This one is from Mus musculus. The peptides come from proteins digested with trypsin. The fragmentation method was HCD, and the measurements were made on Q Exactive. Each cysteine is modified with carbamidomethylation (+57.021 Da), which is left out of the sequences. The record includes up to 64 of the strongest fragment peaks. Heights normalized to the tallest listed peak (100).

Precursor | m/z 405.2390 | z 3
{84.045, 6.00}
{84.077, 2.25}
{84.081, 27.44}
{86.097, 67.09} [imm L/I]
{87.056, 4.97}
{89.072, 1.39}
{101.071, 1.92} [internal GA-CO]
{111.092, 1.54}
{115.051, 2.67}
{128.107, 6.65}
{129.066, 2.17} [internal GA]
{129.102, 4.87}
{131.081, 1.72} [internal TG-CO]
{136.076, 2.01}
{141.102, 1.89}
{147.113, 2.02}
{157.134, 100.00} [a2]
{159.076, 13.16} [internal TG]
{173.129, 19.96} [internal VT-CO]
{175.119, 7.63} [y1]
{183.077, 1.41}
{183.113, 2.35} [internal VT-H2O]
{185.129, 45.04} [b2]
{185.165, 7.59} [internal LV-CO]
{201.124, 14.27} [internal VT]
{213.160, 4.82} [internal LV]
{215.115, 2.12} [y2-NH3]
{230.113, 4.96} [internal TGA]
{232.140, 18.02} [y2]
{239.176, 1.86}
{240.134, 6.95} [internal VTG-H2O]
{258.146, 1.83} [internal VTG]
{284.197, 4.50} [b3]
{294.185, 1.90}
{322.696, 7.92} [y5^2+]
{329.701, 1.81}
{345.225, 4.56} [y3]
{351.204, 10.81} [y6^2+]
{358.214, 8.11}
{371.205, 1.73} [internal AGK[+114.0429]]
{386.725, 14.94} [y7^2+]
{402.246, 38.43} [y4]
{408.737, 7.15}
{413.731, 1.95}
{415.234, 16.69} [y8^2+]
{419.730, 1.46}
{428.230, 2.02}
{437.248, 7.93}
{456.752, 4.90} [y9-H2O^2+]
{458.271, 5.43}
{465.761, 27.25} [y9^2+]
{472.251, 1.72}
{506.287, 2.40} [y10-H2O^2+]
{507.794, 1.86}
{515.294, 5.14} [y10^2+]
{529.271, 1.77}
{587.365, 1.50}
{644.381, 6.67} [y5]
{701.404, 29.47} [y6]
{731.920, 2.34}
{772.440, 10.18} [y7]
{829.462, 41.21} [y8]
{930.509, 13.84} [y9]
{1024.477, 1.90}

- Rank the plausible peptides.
  ALVTGAGK[+114.0429]GIGR, very strong, 99%

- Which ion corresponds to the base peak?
  Assignment for m/z 157.134: a2, i.e. the first 2 residues (AL), charge 1+, minus CO.

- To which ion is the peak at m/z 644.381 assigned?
  The signal at m/z 644.381 is annotated y5: the last 5 residues (KGIGR), charge 1+.

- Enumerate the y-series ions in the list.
  y1, y2, y3, y4, y5, y6, y7, y8, y9 and y10.